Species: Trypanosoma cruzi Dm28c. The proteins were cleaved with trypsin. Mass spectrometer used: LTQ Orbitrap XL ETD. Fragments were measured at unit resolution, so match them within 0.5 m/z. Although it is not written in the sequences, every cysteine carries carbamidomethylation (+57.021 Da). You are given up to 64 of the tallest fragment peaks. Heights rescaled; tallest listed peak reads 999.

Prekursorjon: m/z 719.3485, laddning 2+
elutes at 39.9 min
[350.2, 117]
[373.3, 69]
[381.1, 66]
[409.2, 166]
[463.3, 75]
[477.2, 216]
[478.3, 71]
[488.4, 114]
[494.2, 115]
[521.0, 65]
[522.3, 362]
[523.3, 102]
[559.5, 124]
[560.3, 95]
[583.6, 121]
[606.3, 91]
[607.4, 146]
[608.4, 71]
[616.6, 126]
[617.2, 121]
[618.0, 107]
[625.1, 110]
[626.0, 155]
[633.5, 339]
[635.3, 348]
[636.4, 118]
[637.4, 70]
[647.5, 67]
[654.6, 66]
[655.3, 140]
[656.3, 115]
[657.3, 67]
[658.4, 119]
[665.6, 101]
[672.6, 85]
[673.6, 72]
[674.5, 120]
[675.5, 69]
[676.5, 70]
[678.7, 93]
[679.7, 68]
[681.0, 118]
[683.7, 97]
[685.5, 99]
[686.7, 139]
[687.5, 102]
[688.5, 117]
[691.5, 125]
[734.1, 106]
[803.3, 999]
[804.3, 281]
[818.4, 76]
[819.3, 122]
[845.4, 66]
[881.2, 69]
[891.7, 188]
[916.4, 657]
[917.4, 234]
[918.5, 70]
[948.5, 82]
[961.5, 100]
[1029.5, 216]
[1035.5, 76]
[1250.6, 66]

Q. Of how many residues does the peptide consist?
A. It contains 13 residues.

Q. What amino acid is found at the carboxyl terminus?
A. R = arginine.

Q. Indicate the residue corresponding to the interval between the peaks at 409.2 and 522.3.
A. Gap 113.1: leucine or isoleucine (L/I), residue mass 113.1.

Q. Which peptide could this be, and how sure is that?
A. {"GDVHIIPNDMGNR": "almost certain"}

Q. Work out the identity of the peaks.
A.
a4	381.1
b4	409.2
y4	477.2
y4 isotope	478.3
a5	494.2
b5	522.3
b5 isotope	523.3
a6	607.4
b6-H2O	617.2
y11 2+	633.5
b6	635.3
b6 isotope	636.4
y7	803.3
y7 isotope	804.3
a8	818.4
y8	916.4
y8 isotope	917.4
b9	961.5
y9	1029.5

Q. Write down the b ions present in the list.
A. b4, b5, b6 and b9.

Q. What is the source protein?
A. Glucose-regulated protein 78 (TCDM_08367, V5BCB8), residues 47 to 59.